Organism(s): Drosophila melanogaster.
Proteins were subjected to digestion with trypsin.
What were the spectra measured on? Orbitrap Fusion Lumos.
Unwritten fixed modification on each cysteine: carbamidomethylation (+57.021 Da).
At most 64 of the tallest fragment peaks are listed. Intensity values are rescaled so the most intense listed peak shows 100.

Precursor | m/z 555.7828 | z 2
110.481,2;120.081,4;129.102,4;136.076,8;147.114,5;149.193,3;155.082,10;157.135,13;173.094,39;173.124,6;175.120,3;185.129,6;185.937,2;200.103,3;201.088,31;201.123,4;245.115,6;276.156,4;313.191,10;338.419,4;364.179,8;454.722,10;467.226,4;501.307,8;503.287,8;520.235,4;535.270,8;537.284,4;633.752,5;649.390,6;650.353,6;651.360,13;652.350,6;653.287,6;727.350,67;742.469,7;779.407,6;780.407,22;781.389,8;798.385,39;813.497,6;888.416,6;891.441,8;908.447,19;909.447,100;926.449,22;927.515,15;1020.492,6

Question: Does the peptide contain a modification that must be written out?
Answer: None to report.

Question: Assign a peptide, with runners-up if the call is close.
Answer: ALQAPYYER, probability 0.99

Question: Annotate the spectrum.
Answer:
mz,ion
175.120,y1 +R
467.226,y3 +YE
727.350,y5 +PY
364.179,y5(2+)
798.385,y6 +A
926.449,y7 +Q
185.129,b2 +AL
313.191,b3 +Q
908.447,y7-H2O
454.722,y7-H2O(2+)
157.135,a2
136.076,Y immonium

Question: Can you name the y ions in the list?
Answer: y1, y3, y5, y6 and y7.

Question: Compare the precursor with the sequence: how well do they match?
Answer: m/z (calc) = 555.7826; error = +0.4 ppm.

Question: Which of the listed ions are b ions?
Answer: b2 and b3.

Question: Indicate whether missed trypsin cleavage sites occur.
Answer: It has none.